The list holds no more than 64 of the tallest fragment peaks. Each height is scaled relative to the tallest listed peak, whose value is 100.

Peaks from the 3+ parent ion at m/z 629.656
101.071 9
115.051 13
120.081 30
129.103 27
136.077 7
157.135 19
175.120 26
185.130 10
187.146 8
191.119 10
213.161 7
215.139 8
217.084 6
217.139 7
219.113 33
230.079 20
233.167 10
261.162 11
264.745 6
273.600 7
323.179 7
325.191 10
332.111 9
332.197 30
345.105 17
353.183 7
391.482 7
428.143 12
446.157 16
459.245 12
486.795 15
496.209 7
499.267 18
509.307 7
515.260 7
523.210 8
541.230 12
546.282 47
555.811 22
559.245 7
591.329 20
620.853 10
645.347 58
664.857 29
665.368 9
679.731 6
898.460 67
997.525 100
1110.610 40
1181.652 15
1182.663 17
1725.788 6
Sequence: GGDDTLFALVD(-18.01)GVVSFHR
Estimated confidence: 85%
Other possibilities: anything else (confidence 15%)
Mods: dehydration on D11
Molecular formula: C85H127N23O26
Theoretical neutral mass: 1885.9323 Da
Matched intensity: 83%
Backbone bonds with an ion: 13 of 17
Observed mass: 1885.946 Da
Residues whose order the peaks leave open: D11-V13, F16-H17
Peak assignments:
101.071 9 ?
115.051 13 b2+
120.081 30 imm F
129.103 27 ?
136.077 7 ?
157.135 19 int. AL-CO
175.120 26 y1+
185.130 10 int. AL
187.146 8 int. TL-CO
191.119 10 int. FA-CO
213.161 7 int. LV
215.139 8 int. TL
217.084 6 int. DT
217.139 7 ?
219.113 33 int. FA
230.079 20 b3+
233.167 10 int. LF-CO
261.162 11 int. LF
264.745 6 ?
273.600 7 ?
323.179 7 y5++
325.191 10 ?
332.111 9 int. DDT
332.197 30 int. LFA
345.105 17 b4+
353.183 7 int. VD(-18.01)GV
391.482 7 ?
428.143 12 b5-H2O+
446.157 16 b5+
459.245 12 y3+
486.795 15 ?
496.209 7 ?
499.267 18 y9++
509.307 7 ?
515.260 7 ?
523.210 8 ?
541.230 12 b6-H2O+
546.282 47 y4+
555.811 22 y10++
559.245 7 b6+
591.329 20 y11++
620.853 10 ?
645.347 58 y5+
664.857 29 y12++
665.368 9 ?
679.731 6 ?
898.460 67 y8+
997.525 100 y9+
1110.610 40 y10+
1181.652 15 y11+
1182.663 17 y11+ isotope
1725.788 6 ?

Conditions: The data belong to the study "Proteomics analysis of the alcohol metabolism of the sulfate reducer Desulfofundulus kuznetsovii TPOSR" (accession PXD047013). The material is from Desulfofundulus sp. TPOSR. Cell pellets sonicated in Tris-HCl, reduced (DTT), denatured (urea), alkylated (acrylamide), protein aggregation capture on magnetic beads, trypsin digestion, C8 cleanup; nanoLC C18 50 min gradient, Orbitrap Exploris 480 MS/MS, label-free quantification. Experimental condition: strain: TPOSR (DSM 110707); genome: GCF_011393055.1; material: cells; treatment: lactate (20 mM) as electron donor; time: mid-exponential phase. Proteolysis was carried out with trypsin. Instrument: Orbitrap Exploris 480; fragmentation: HCD.